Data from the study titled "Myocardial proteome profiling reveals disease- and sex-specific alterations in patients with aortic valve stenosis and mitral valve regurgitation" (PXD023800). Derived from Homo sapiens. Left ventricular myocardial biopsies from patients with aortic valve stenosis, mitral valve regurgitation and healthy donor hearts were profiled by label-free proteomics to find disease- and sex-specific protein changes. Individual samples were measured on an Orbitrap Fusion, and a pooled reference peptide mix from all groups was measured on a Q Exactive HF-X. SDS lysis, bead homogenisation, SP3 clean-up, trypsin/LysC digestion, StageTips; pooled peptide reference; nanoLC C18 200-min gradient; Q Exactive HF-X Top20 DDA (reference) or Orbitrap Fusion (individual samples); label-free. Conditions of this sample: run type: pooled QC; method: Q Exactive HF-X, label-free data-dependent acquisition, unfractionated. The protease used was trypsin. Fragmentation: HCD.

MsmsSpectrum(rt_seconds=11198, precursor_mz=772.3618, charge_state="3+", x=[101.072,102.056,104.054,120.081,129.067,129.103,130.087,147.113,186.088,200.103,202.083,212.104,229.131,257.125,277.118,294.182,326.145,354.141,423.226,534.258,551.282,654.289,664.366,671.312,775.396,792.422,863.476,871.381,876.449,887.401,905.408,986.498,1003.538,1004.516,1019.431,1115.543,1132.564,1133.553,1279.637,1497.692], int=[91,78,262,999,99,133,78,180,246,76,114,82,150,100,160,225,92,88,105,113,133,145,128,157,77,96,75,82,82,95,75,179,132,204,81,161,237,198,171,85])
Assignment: AGGANSNVFSMFEQT[-18.0106]QIQEFK 70%; alternatively AGGANSNVFSMFE[-18.0106]QTQIQEFK 10%; alternatively something else 20%
These differ only in where the modification sits.
Protein's organism: Homo sapiens; Observed mass: 2314.064 Da
Fragment ions for the first candidate: 147.113 = y1; 294.182 = y2; 423.226 = y3; 551.282 = y4; 664.366 = y5; 792.422 = y6; 1132.564 = y9; 1279.637 = y10; 1497.692 = y12; 129.067 = b2; 186.088 = b3; 257.125 = b4; 671.312 = b8; 905.408 = b10; 129.103 = y1-H2O; 130.087 = y1-NH3; 534.258 = y4-NH3; 775.396 = y6-NH3; 986.498 = y8-NH3; 1115.543 = y9-NH3; 354.141 = b5-NH3; 654.289 = b8-NH3; 887.401 = b10-H2O; 1019.431 = b11-NH3; 101.072 = a2; 229.131 = a4; 202.083 = int. NS; 212.104 = int. QT[-18.0106]; 277.118 = int. FE; 102.056 = Imm-E; 104.054 = Imm-M; 120.081 = Imm-F